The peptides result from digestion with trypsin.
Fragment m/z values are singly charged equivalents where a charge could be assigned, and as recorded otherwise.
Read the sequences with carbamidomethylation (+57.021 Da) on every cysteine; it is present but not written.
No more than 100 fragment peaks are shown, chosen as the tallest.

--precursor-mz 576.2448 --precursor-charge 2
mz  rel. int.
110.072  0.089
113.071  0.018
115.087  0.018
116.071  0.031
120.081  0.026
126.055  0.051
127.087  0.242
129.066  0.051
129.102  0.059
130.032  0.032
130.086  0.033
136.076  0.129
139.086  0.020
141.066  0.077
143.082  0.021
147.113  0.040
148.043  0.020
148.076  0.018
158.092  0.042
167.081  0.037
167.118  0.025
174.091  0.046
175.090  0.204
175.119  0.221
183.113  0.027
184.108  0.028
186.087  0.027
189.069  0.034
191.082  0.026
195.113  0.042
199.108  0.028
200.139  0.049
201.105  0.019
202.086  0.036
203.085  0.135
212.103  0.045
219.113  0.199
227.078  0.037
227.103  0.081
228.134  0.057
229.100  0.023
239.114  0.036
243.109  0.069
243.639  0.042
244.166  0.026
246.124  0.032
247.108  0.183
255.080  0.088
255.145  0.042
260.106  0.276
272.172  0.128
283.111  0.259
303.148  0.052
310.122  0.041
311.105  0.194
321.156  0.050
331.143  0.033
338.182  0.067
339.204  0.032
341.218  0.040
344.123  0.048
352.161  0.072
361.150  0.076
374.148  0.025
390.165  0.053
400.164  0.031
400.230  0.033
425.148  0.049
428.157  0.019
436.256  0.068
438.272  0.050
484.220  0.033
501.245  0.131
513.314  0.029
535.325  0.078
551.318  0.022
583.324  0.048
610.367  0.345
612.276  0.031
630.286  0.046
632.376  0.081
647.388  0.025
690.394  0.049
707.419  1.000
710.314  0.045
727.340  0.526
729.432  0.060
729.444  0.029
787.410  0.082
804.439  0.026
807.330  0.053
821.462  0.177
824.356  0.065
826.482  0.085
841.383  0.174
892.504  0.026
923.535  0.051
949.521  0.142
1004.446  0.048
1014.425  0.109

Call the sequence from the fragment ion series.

From precursor m/z 576.2448 and charge 2+, the neutral mass comes to 1150.475 Da.

Starting from water plus a proton (19.018), the y series reads from the C-terminus:
y1 175.119: +156.101 = R
y2 338.182: +163.063 = Y
y3 501.245: +163.063 = Y
y4 630.286: +129.041 = E
y5 727.340: +97.054 = P
y6 841.383: +114.043 = N
y7 1004.446: +163.063 = Y
Final y -> MH+: 147.04 = M(+15.99)

We read the b series from the N-terminus, starting from a proton (1.007):
b2 311.105: +310.098 = perhaps M(+15.99) + Y (order unknown)
b3 425.148: +114.043 = N

The matching peptide is M[Oxidation]YNPEYYR; 1150.475 Da is its calculated mass.

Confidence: 99%
Ions assigned:
136.076: immonium Y
158.092: y1-NH3
175.119: y1
247.108: b2-CH4SO
283.111: a2
311.105: b2
321.156: y2-NH3
338.182: y2
361.150: b3-CH4SO
390.165: internal-PEY
425.148: b3
484.220: y3-NH3
501.245: y3
612.276: y4-H2O
630.286: y4
710.314: y5-NH3
727.340: y5
824.356: y6-NH3
841.383: y6
1004.446: y7